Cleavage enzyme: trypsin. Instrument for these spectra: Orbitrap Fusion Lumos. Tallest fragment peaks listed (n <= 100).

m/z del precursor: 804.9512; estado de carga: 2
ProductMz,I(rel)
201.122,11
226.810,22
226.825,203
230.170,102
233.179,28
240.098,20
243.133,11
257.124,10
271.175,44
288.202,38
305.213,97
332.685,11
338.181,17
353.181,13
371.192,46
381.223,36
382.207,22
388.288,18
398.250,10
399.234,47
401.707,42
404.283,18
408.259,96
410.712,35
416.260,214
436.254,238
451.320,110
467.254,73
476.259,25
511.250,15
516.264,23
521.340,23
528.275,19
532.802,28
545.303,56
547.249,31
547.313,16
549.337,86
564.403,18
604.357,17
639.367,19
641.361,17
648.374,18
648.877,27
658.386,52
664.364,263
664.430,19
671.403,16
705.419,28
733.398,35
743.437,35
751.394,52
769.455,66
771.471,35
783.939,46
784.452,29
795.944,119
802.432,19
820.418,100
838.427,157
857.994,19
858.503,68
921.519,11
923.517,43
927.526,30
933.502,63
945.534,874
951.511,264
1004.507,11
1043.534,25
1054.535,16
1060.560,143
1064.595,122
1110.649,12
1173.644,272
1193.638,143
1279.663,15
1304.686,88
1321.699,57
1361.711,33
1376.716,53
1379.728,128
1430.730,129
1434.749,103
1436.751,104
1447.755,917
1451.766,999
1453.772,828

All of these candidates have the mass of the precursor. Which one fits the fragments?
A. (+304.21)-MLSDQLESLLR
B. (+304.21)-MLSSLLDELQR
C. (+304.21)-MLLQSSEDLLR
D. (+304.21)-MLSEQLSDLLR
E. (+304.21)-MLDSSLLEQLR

(+304.21)-MLDSSLLEQLR, candidate E. b and y ions that find a matching peak: 8 for A, 8 for B, 6 for C, 6 for D and 18 for E.

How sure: very high
Marked peaks:
SL internal: 201.122
LE internal: 243.133
y2-NH3: 271.175
y2: 288.202
tag ion: 305.213
LEQ-H2O internal: 353.181
LEQ internal: 371.192
y3-H2O: 398.250
y3-NH3: 399.234
a1: 408.259
y3: 416.260
b1: 436.254
a2: 521.340
y4-NH3: 528.275
y4: 545.303
b2: 549.337
y5-NH3: 641.361
y5: 658.386
b3: 664.364
b4: 751.394
y6: 771.471
p-H2O++: 795.944
b5-H2O: 820.418
b5: 838.427
y7: 858.503
a6: 923.517
y8-H2O: 927.526
b6-H2O: 933.502
y8: 945.534
b6: 951.511
y9-NH3: 1043.534
y9: 1060.560
b7: 1064.595
y10: 1173.644
b8: 1193.638
b9: 1321.699